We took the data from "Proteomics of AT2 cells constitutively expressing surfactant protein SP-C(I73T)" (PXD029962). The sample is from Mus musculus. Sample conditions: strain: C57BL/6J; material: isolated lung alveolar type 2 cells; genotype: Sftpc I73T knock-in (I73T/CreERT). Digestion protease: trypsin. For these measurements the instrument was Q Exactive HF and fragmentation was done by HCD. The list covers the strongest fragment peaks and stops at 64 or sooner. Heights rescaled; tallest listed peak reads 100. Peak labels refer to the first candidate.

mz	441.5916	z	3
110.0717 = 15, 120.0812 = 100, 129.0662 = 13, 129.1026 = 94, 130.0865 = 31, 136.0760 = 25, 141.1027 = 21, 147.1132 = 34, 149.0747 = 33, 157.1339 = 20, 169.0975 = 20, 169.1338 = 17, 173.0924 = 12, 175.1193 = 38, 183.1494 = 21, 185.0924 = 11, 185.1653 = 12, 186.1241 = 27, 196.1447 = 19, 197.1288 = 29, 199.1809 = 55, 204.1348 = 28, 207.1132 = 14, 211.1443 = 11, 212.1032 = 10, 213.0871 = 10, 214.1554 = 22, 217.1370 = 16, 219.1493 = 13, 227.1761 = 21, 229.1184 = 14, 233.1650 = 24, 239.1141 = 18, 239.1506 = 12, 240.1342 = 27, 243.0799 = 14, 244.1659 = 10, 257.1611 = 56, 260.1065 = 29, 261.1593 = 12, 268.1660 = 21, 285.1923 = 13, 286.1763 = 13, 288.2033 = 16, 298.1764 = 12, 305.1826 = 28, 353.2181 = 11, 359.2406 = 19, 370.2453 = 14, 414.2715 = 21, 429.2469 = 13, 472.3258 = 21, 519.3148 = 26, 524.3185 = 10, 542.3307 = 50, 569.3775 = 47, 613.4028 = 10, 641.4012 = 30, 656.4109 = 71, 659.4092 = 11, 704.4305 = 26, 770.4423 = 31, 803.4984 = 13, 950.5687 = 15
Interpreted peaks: 120.0812 imm. F; 129.1026 y1-H2O; 147.1132 y1; 130.0865 y1-NH3; 260.1065 b2; 204.1348 y2; 305.1826 y3; 186.1241 y2-H2O; 704.4305 y6; 519.3148 y5; 950.5687 y8; 243.0799 b2-NH3; 803.4984 y7
Ranking:
1. MQIFVK(cam)TLTGK (prob. 90%)
Modifications: carbamidomethylation on K6 | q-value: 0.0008 | Neutral mass: 1321.753 Da